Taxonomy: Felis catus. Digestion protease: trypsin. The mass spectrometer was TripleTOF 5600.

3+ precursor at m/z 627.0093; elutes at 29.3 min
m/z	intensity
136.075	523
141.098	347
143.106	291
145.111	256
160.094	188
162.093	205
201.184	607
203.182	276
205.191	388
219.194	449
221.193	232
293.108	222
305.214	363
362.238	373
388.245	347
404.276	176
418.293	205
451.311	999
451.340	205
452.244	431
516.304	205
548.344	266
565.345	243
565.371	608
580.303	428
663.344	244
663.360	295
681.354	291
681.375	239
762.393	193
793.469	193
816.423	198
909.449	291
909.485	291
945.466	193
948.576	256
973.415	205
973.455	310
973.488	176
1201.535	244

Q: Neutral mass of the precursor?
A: The value is 1878.006 Da, the product of (m/z − 1.00728) and 3.

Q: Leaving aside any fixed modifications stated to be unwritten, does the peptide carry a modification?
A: Yes. Modification(s): an iTRAQ 8-plex tag on the N-terminus, oxidation on M1 and an iTRAQ 8-plex tag on K10.

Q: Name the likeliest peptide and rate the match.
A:
1. [iTRAQ8plex]-M[Oxidation]QTYEIDLNK[iTRAQ8plex] [99%]

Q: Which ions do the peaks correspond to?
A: imm Y (136.08); y1 (451.31); b1 (452.24); b2-CH4SO (516.30); y2-NH3 (548.34); y2 (565.37); b2 (580.30); b3-H2O (663.34); b3 (681.35); y4 (793.47); a5 (945.47); b5 (973.46)

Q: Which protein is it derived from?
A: Succinate dehydrogenase [ubiquinone] iron-sulfur subunit, mitochondrial (SDHB, A0ABI7ZAK4), residues 59 to 68.

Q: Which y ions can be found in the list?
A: y1, y2 and y4.

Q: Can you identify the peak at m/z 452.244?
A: The ion at m/z 452.244 is b1, corresponding to the first residue (M), charge 1+.

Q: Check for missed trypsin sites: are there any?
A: No site was missed.